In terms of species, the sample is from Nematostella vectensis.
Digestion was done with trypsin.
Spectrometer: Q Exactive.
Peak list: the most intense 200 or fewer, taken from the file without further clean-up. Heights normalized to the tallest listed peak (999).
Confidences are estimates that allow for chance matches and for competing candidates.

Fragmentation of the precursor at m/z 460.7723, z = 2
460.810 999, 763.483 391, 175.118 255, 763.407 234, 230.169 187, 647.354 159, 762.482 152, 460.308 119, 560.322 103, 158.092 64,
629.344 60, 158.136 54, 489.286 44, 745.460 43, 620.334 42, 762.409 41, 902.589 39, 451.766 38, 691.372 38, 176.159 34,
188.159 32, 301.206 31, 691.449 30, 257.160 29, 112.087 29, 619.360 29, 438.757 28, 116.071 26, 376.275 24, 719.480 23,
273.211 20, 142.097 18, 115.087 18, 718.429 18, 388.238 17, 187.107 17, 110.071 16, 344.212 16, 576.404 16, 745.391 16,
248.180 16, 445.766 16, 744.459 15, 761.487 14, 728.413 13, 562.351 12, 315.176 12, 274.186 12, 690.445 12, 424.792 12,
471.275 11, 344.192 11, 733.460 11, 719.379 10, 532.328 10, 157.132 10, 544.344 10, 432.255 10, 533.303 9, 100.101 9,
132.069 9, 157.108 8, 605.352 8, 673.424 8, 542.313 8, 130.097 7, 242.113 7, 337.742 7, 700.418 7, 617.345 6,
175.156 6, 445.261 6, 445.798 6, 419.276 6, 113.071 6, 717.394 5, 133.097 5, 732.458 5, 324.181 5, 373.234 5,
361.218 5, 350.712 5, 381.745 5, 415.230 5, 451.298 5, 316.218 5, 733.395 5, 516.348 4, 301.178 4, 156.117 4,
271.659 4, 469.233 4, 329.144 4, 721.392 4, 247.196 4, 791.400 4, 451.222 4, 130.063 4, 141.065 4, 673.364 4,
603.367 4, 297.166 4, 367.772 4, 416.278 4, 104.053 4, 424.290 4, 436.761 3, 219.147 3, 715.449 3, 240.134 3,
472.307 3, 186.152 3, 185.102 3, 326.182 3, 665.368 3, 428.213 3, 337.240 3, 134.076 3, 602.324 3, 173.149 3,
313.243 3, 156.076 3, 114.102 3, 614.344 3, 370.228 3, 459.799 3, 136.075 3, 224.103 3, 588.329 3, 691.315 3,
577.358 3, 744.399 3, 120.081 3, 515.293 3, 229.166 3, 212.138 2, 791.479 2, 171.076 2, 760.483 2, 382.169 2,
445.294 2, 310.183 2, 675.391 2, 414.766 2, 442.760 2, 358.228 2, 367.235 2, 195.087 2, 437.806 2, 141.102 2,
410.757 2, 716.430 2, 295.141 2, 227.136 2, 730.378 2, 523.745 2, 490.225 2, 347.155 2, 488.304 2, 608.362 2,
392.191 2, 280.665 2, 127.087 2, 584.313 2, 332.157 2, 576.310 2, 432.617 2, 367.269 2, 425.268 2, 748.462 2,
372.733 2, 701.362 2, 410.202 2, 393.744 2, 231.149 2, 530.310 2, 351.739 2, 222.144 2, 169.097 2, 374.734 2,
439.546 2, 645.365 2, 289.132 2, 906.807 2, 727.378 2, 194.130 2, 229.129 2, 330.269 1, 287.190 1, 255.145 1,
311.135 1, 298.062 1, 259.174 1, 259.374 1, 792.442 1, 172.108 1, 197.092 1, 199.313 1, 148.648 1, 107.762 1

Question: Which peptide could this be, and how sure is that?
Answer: (tmt)-ASTASVR
Probability correct: 0.99
Other contenders: none in contention

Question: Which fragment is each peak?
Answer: {"175.118": "y1", "230.169": "tag ion", "647.354": "b5", "560.322": "b4", "158.092": "y1-NH3", "629.344": "b5-H2O", "489.286": "b3", "620.334": "y6", "451.766": "precursor-H2O 2+", "301.206": "b1", "257.160": "y2-NH3", "112.087": "R-NH3 immonium", "619.360": "a5", "273.211": "a1", "388.238": "b2", "728.413": "b6-H2O", "274.186": "y2", "471.275": "b3-H2O", "344.192": "y3-NH3", "532.328": "a4", "432.255": "y4", "533.303": "y5", "157.108": "y1-H2O", "542.313": "b4-H2O", "361.218": "y3", "415.230": "y4-NH3", "602.324": "y6-H2O", "370.228": "b2-H2O", "515.293": "y5-H2O", "347.155": "int. STAS"}